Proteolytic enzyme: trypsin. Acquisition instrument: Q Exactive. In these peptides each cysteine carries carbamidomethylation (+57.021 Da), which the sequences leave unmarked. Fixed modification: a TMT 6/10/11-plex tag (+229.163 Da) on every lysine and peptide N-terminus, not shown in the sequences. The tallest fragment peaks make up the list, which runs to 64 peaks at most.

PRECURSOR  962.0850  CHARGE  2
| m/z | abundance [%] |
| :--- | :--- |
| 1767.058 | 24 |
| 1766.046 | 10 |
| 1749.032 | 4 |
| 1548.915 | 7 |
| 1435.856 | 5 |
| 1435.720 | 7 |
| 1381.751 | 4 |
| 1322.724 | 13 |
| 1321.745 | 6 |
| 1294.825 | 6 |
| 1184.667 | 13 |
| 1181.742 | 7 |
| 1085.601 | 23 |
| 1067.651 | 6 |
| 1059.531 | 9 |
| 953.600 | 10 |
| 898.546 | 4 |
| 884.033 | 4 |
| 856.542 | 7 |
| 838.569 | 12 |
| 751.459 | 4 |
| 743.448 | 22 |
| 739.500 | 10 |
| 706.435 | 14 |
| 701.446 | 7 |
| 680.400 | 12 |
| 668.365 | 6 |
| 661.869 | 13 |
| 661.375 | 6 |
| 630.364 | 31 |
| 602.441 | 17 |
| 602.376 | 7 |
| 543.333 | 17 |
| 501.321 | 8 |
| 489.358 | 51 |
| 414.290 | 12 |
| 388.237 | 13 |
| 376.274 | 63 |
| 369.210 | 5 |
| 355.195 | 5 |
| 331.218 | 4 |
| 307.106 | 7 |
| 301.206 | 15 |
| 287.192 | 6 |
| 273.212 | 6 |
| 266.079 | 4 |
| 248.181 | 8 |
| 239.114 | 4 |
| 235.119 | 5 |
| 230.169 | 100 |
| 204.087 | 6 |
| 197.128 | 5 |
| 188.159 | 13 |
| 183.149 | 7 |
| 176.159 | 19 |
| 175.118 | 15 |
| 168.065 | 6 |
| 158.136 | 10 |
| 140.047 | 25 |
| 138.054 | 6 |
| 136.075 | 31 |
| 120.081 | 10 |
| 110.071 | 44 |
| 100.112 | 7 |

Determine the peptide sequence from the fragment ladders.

The uncharged mass of the precursor at m/z 962.0850 (2+) is 1922.155 Da.

y series, read from the C-terminus, beginning at water plus a proton (19.018):
y1 376.274: +357.256 = K(+229.16)
y2 489.358: +113.084 = L/I
y3 602.441: +113.083 = L/I
y4 739.500: +137.059 = H
y5 838.569: +99.069 = V
y6 953.600: +115.031 = D
Interval from the last y ion to the full peptide (MH+): 969.56 = a stretch of undetermined residues

Here is the b series, read from the N-terminus and starting from a proton (1.007):
b1 287.192: +286.185 = G with the terminal +229.16
b2 388.237: +101.045 = T
b3 501.321: +113.084 = L/I
b4 630.364: +129.043 = E
b5 743.448: +113.084 = L/I
b(n) 1085.601: +342.153 = a stretch of undetermined residues
b(n) 1184.667: +99.066 = V

Given the precursor mass, the b ion at 743.448 and the y ion at 953.600 break bonds that are 227.12 apart: maybe A + R, or L/I + N, or Q + V; order not shown

These singly charged ions give only part of the sequence: GTLEL(227.12 Da)DVHLLK. Mass does not tell L from I, so L stands for either.

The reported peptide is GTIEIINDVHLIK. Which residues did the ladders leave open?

227.12 Da is IN, whose residues add up to 227.127.
Whole peptide: calculated 1922.161 Da, measured 1922.155.

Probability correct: 99%
Fragment matches: 376.274 is y1, 489.358 is y2, 602.441 is y3, 739.500 is y4, 838.569 is y5, 953.600 is y6, 287.192 is b1, 388.237 is b2, 501.321 is b3, 630.364 is b4, 743.448 is b5, 1085.601 is b8, 1184.667 is b9, 110.071 is imm. H, 230.169 is intact tag